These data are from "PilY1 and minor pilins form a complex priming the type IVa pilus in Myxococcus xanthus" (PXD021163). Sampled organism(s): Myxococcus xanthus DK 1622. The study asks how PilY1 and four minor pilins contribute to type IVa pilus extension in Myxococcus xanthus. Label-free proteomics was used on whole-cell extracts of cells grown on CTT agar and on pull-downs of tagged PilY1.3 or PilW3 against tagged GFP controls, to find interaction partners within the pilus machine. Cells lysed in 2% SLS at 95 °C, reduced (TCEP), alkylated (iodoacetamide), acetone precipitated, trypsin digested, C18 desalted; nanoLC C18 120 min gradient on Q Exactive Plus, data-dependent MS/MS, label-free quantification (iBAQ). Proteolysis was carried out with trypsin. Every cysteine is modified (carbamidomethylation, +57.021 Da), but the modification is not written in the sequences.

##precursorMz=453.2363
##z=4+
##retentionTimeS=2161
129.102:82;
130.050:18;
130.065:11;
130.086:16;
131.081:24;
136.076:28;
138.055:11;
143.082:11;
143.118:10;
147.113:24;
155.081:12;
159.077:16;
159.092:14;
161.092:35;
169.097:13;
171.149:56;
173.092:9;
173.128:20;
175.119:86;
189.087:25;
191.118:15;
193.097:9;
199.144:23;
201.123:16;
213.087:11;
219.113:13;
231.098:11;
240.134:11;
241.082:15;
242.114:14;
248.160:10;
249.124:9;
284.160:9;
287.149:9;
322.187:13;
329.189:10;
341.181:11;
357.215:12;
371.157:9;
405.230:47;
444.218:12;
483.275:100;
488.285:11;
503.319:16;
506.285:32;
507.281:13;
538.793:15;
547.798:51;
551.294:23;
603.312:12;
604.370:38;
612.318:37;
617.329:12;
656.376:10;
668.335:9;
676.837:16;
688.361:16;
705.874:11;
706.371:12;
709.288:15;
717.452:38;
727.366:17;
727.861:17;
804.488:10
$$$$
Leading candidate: VVSATEEEGVFRPPHR, 99%
Modified residues: none
Elemental formula: C79H124N24O25
Monoisotopic mass: 1808.9169 Da
Precursor mass error: -0.5 ppm
Intensity explained: 39%
Cleavages seen: 9 of 15
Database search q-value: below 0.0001
Residues whose order the peaks leave open: S3-A4, G9-V10, F11-R12, P13-H15
Marked peaks:
y8++ 483.28
y1+ 175.12
a2+ 171.15
y9++ 547.80
y6++ 405.23
y10++ 612.32
y4+ 506.29
b2+ 199.14
y12++ isotope 727.86
y12++ 727.37
y11++ 676.84
y9-H2O++ 538.79
b4+ 357.22
y10-H2O++ 603.31